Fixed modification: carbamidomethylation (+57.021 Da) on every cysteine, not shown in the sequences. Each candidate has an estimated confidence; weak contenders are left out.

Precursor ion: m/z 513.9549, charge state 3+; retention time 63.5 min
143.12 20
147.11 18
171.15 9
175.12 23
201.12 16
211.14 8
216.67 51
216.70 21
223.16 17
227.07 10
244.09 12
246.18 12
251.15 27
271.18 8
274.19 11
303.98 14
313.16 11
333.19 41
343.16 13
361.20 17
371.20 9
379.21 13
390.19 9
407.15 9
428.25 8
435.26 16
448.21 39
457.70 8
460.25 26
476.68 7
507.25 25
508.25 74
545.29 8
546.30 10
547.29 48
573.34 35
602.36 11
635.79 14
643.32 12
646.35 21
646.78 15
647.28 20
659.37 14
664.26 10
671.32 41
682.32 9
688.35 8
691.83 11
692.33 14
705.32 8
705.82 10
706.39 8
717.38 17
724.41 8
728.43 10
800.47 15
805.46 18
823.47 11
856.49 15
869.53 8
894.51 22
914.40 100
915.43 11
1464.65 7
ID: SLVHTVSVAVVDGTR, 0.99
PTMs: none | Chemical formula: C66H114N20O22 | Calculated mass: 1538.8417 Da | Error: +0.8 ppm | Intensity explained: 24% | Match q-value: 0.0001 | From protein: A-kinase anchoring protein 12 (AKAP12, A0A3Q1MSB2) | Residues: 863-877 | Organism: Bos taurus | Order not shown by the fragments: S1-L2, V3-S7, G13-T14
Identified fragments:
  175.12 y1
  201.12 b2
  333.19 y3
  371.20 internal VVDG
  448.21 y4
  547.29 y5
  646.35 y6
  706.39 b7-H2O
  717.38 y7
  724.41 b7
  805.46 b8-H2O
  823.47 b8
  894.51 b9

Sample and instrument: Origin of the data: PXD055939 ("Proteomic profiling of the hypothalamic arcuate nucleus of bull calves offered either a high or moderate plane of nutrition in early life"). This sample is of Bos taurus origin. Experimental condition: material: hypothalamic arcuate nucleus. Protease used: trypsin. MS2 spectra: HCD, acquired on Q Exactive HF.